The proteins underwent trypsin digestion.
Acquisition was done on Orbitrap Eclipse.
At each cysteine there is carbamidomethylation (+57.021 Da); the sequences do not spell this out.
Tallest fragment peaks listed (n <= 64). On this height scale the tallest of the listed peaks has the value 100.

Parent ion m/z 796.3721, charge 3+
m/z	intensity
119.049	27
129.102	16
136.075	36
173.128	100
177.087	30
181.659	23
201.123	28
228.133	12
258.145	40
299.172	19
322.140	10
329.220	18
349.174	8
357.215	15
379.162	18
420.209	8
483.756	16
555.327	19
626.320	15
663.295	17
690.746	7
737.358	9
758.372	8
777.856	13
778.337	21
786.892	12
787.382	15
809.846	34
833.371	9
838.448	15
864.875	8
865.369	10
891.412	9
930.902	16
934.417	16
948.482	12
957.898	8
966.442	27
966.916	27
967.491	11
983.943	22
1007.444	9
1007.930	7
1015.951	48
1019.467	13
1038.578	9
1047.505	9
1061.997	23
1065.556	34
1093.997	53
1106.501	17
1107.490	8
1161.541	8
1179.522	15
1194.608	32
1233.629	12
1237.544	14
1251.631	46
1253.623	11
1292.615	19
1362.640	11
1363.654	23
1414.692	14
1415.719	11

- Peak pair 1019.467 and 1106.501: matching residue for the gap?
  The step is 87.034; serine (S) has residue mass 87.032 and matches it.

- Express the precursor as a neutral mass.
  In daltons, 2386.094, from (m/z − 1.00728) × 3.

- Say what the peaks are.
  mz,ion
349.17,y(3)+
420.21,y(4)+
663.30,y(6)+
891.41,y(8)+
1019.47,y(10)+
1106.50,y(11)+
1237.54,y(12)+
809.85,y(15)++
930.90,y(17)++
1015.95,y(19)++
1094.00,y(21)++
201.12,b(2)+
258.15,b(3)+
357.22,b(4)+
129.10,y(1)-H2O+
864.88,y(16)-H2O++
865.37,y(16)-NH3++
957.90,y(18)-NH3++
1007.44,y(19)-NH3++
1062.00,y(21)-CH4SO++
173.13,a(2)+
329.22,a(4)+

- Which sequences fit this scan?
  TVGVVANQPM(+15.99)HMSGAIDNEASDK [0.95]; or TVGVVANQPMHM(+15.99)SGAIDNEASDK [0.05]
Likely interfering peptide: EAVVRPADQVEGYTG (2+, m/z 795.89): y(2)+ 177.09, b(5)+ 555.33, b(8)+ 838.45, b(11)+ 1194.61, b(12)+ 1251.63, b(13)+ 1414.69